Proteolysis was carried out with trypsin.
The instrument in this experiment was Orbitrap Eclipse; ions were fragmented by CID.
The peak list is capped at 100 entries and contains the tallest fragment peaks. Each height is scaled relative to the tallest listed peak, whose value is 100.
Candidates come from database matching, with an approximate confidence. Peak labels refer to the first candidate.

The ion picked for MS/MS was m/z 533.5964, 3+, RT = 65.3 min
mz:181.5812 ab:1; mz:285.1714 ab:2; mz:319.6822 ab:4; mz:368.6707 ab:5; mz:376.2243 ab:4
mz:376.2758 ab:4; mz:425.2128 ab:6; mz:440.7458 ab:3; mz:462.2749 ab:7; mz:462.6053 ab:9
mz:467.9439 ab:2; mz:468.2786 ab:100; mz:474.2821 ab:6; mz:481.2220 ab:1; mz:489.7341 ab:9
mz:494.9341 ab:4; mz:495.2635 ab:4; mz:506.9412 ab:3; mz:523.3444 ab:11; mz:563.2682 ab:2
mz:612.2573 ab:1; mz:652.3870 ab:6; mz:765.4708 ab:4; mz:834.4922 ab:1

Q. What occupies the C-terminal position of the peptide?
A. Lysine, K.

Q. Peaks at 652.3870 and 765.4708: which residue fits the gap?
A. Observed 113.0838, residue mass 113.0841, matched to leucine or isoleucine (L/I).

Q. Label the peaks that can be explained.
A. y1 at 376.2758, y2 at 523.3444, y3 at 652.3870, y4 at 765.4708, b7^2 at 612.2573, y5-98 at 834.4922, b3-98^2 at 285.1714, b4-98^2 at 368.6707, b5-98^2 at 425.2128, b6-98^2 at 489.7341, b7-98^2 at 563.2682

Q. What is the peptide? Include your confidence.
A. [TMT6plex]-S[Phospho]RNS[Phospho]LEFK[TMT6plex]
Confidence: 99%

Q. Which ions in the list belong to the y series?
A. y1, y2, y3 and y4.